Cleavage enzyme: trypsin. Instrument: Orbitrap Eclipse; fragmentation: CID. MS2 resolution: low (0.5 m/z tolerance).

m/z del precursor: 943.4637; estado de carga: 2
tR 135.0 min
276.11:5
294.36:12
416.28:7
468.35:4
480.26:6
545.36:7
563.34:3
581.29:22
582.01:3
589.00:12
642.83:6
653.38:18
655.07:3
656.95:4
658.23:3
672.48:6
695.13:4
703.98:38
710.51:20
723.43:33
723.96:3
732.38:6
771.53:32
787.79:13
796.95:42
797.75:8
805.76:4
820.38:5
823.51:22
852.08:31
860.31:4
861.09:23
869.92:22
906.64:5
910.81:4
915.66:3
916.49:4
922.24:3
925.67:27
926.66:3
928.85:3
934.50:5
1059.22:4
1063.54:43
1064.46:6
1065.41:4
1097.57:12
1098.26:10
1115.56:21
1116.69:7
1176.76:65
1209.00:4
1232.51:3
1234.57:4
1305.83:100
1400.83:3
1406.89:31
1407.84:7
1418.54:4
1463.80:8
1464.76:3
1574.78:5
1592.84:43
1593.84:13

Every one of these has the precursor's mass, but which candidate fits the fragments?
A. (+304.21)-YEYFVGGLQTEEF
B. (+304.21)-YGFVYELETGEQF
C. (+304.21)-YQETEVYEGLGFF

B.

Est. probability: 0.99
Identified fragments: 276.11 [y2-H2O], 294.36 [y2], 468.35 [b1], 480.26 [y4], 563.34 [y5-H2O], 581.29 [y5], 672.48 [b3], 710.51 [y6], 771.53 [b4], 823.51 [y7], 906.64 [a5], 916.49 [b5-H2O], 1063.54 [b6], 1064.46 [b6 isotope], 1097.57 [y9-H2O], 1115.56 [y9], 1116.69 [y9 isotope], 1176.76 [b7], 1305.83 [b8], 1400.83 [y12-H2O], 1406.89 [b9], 1407.84 [b9 isotope], 1463.80 [b10], 1464.76 [b10 isotope], 1574.78 [b11-H2O], 1592.84 [b11], 1593.84 [b11 isotope]